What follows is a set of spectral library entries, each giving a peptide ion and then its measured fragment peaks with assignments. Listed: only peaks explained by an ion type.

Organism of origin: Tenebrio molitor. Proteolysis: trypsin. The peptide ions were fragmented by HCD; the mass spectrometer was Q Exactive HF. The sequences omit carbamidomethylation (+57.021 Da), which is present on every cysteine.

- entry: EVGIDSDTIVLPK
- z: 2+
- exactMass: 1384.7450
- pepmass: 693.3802
m/z;height;ion
129.103;348;y1-H2O
130.086;102;y1-NH3
147.113;233;y1
201.124;1000;a2
211.108;294;b2-H2O
226.155;95;y2-H2O
229.118;194;b2
244.166;674;y2
268.130;139;b3-H2O
286.139;299;b3
357.250;290;y3
419.143;71;internal DSDT
456.318;132;y4
670.450;88;y6
785.472;70;y7
987.536;450;y9
1157.645;189;y11
END
P(correct): 99%

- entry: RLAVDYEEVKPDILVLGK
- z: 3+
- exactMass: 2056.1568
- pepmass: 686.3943
m/z;height;ion
129.103;1000;y1-H2O
130.087;179;y1-NH3
136.076;581;immonium Y
147.113;331;y1
186.124;88;y2-H2O
204.135;202;y2
317.219;109;y3
326.171;100;internal PDI
439.257;82;internal PDIL
555.327;133;b5
718.395;71;b6
764.897;62;b13^2
847.431;107;b7
854.540;188;y8
976.474;279;b8
1047.544;62;a9
1075.547;172;b9
1203.622;57;b10
END
P(correct): 99%